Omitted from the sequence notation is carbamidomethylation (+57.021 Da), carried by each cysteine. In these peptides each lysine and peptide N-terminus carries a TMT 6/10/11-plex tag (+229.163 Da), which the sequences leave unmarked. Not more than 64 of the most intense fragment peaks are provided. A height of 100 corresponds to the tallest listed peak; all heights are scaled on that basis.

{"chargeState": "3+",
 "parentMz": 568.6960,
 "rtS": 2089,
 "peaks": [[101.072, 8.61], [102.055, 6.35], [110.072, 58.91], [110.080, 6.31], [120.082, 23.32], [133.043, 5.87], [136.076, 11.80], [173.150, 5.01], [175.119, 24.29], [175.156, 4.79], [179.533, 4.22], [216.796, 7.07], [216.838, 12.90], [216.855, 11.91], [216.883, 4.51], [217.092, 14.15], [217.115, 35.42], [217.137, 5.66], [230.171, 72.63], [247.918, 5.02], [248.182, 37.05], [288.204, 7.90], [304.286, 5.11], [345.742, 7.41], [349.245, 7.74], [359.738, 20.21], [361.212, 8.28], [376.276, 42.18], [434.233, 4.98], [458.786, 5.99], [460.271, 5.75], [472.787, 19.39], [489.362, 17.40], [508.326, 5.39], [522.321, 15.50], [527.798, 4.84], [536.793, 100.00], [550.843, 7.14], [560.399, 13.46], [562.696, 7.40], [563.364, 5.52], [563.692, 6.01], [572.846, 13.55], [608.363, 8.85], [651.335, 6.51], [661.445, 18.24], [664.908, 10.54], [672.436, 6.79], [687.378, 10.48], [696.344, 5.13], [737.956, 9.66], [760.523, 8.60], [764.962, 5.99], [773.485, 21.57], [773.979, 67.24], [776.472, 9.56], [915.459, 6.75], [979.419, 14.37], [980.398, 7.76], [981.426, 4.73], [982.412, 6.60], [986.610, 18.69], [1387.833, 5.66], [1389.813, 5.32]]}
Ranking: {"MKPEVTALK": "99%"}
PTMs: only the fixed ones; Molecular formula: C69[13C]12H141N14[15N]3O19S; Monoisotopic mass: 1703.0624 Da; Explained intensity: 32%; Bonds covered: 7 of 8; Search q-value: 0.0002; Source protein: ethanolamine kinase (Etnk1, A6IMX1); Position in protein: 352-360; Order taken from the database: P3-E4
Peak labels: {"y1": 376.28, "y2": 489.36, "y3": 560.40, "y4": 661.45, "y5": 760.52, "y7": 986.61, "y8^2+": 672.44, "b1": 361.21, "b2^2+": 359.74, "b4^2+": 472.79, "b5^2+": 522.32, "b6^2+": 572.85, "b7^2+": 608.36, "b8^2+": 664.91, "precursor-H2O^3+": 562.70, "Imm-E": 102.06, "intact tag": 230.17}

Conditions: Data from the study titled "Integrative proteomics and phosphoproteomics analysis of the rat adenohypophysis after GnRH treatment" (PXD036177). The sample analysed here came from Rattus norvegicus. Sample conditions: material: adenohypophysis; multiplexed conditions: negative control and GnRH (gonadorelin) treated. The digesting enzyme was trypsin. The measurements used Q Exactive HF as the mass spectrometer and HCD for fragmentation.